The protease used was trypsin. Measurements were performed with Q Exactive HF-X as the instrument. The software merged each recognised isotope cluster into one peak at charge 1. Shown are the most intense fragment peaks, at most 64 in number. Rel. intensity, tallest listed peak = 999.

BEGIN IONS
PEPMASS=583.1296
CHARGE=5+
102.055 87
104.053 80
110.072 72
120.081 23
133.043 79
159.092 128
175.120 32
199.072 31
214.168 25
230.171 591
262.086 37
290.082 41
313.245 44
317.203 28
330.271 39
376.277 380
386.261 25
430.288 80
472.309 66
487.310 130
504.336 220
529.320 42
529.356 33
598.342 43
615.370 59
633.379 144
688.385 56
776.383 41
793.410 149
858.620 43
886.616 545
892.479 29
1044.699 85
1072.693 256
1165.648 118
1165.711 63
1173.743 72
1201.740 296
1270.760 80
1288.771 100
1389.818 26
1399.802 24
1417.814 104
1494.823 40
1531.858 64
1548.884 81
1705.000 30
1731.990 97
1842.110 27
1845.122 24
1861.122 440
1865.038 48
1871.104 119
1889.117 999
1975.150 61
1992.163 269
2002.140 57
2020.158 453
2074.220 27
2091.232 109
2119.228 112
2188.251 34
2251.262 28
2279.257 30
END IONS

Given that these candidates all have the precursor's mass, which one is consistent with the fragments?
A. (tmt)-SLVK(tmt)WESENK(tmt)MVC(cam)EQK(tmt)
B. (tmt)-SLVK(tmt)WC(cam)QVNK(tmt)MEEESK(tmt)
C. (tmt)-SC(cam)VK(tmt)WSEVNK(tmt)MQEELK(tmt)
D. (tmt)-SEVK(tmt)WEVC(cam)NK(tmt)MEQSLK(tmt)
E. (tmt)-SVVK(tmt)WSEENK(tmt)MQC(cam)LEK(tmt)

Final answer: A, (tmt)-SLVK(tmt)WESENK(tmt)MVC(cam)EQK(tmt). b and y ions that find a matching peak: 19 for A, 6 for B, 3 for C, 2 for D and 2 for E.

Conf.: 99%
Assigned peaks:
| m/z | ion |
|---|---|
| 102.055 | imm. E |
| 104.053 | imm. M |
| 133.043 | imm. C(cam) |
| 159.092 | imm. W |
| 230.171 | cleaved tag |
| 262.086 | internal C(cam)E-CO |
| 290.082 | internal C(cam)E |
| 317.203 | b1 |
| 376.277 | y1 |
| 430.288 | b2 |
| 472.309 | internal NK(tmt) |
| 487.310 | y2-NH3 |
| 504.336 | y2 |
| 529.356 | b3 |
| 615.370 | y3-H2O |
| 633.379 | y3 |
| 688.385 | internal SENK(tmt) |
| 776.383 | y4-NH3 |
| 793.410 | y4 |
| 858.620 | a4 |
| 886.616 | b4 |
| 892.479 | y5 |
| 1044.699 | a5 |
| 1072.693 | b5 |
| 1173.743 | a6 |
| 1201.740 | b6 |
| 1270.760 | b7-H2O |
| 1288.771 | b7 |
| 1389.818 | a8 |
| 1399.802 | b8-H2O |
| 1417.814 | b8 |
| 1494.823 | y8 |
| 1531.858 | b9 |
| 1861.122 | a10 |
| 1871.104 | b10-H2O |
| 1889.117 | b10 |
| 1992.163 | a11 |
| 2002.140 | b11-H2O |
| 2020.158 | b11 |
| 2091.232 | a12 |
| 2119.228 | b12 |
| 2251.262 | a13 |
| 2279.257 | b13 |